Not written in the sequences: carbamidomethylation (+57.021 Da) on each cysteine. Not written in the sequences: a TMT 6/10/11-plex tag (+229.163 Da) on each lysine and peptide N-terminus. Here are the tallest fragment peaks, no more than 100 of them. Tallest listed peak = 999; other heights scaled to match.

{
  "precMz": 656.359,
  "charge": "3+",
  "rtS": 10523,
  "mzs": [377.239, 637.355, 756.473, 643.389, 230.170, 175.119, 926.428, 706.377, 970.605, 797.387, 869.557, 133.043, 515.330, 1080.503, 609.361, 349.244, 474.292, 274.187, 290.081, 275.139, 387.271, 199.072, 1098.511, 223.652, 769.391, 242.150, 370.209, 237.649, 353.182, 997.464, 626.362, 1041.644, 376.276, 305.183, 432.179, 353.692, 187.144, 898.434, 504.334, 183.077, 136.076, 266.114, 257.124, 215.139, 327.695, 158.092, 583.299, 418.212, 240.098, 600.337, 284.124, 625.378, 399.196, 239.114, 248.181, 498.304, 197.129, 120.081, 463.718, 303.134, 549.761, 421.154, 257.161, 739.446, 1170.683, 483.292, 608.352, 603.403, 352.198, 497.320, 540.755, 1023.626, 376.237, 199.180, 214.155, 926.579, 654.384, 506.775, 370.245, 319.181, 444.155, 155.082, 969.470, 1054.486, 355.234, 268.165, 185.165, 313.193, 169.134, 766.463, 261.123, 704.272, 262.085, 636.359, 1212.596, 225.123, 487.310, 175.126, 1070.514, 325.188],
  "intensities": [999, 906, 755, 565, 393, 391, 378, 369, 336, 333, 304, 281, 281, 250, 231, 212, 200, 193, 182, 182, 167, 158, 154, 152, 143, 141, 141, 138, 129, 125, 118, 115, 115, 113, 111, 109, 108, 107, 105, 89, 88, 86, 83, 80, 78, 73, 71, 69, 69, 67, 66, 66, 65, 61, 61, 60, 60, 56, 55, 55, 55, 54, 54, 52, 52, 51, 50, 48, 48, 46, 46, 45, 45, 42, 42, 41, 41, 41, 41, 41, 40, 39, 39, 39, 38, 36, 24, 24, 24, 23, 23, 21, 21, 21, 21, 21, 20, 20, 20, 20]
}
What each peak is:
mz,ion
120.081,immonium F
133.043,immonium C(cam)
136.076,immonium Y
158.092,y1-NH3
175.119,y1
187.144,int. TL-CO
197.129,int. TL-H2O
214.155,int. LQ-CO
215.139,int. TL
230.170,whole tag
242.150,int. LQ
257.124,int. QQ
257.161,y2-NH3
261.123,int. PY
262.085,int. CE-CO
274.187,y2
290.081,int. CE
349.244,a1
355.234,int. LLQ
370.209,int. LQQ
370.245,y3-NH3
377.239,b1
387.271,y3
421.154,int. PYC
474.292,b2
483.292,int. LLQQ
497.320,y4-H2O
498.304,y4-NH3
515.330,y4
609.361,a3
626.362,y5-NH3
637.355,b3
643.389,y5
739.446,y6-NH3
756.473,y6
769.391,a4
797.387,b4
869.557,y7
898.434,a5
926.428,b5
969.470,a6
970.605,y8
997.464,b6
1023.626,y9-H2O
1041.644,y9
1070.514,a7
1080.503,b7-H2O
1098.511,b7
1170.683,y10
Putative peptide: FPYCEATLLQQLVR (prob. 99%)
Calculated mass: 1966.0549 Da; Protein match: Ankyrin repeat and MYND domain-containing protein 2 (ANKMY2, Q8IV38); Protein's organism: Homo sapiens; Observed mass: 1966.055 Da

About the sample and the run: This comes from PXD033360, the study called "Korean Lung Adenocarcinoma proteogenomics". The sample comes from Homo sapiens. The sample: material: lung tissue; clinical group: never-smoker lung adenocarcinoma without EGFR or ALK alteration; extract: tryptic peptides, high-pH reversed-phase fraction, global proteome; fraction: 19. The enzyme used for digestion was trypsin. Fragmentation was carried out by HCD, with Q Exactive as the instrument.